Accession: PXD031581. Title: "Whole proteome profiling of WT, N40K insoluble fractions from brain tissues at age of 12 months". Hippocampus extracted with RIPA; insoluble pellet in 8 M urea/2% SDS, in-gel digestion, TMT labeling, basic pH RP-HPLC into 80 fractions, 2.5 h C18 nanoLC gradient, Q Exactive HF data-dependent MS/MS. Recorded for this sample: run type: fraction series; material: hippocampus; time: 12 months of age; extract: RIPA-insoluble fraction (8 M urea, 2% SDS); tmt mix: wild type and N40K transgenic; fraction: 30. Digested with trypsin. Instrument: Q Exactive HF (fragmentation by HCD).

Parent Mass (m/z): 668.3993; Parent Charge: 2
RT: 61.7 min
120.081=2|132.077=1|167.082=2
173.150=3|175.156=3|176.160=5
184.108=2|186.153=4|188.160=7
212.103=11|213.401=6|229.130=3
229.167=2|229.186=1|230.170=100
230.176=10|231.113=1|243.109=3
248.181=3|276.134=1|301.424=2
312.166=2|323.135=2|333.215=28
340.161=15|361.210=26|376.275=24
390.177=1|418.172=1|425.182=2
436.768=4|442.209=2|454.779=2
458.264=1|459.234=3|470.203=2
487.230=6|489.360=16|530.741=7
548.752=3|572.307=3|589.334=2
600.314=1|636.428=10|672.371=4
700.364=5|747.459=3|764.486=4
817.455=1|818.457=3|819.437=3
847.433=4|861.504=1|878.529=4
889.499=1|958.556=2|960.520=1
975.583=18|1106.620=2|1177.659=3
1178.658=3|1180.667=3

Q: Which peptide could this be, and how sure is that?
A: (+229.16)-MPNQFLK(+229.16) (0.99)

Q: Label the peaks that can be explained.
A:
- 120.081: Imm-F
- 230.170: tag ion
- 333.215: a1
- 340.161: PNQ internal
- 361.210: b1
- 376.275: y1
- 390.177: NQF internal
- 458.264: b2
- 487.230: PNQF internal
- 489.360: y2
- 572.307: b3
- 600.314: PNQFL internal
- 636.428: y3
- 672.371: a4
- 700.364: b4
- 747.459: y4-NH3
- 764.486: y4
- 819.437: a5
- 847.433: b5
- 861.504: y5-NH3
- 878.529: y5
- 958.556: y6-NH3
- 960.520: b6
- 975.583: y6

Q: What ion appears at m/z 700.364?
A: The peak at m/z 700.364 belongs to b4, i.e. the first 4 residues (MPNQ), charge 1+.

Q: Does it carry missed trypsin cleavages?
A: The peptide contains none.

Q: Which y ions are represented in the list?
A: y1, y2, y3, y4, y5 and y6.

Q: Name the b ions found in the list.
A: b1, b2, b3, b4, b5 and b6.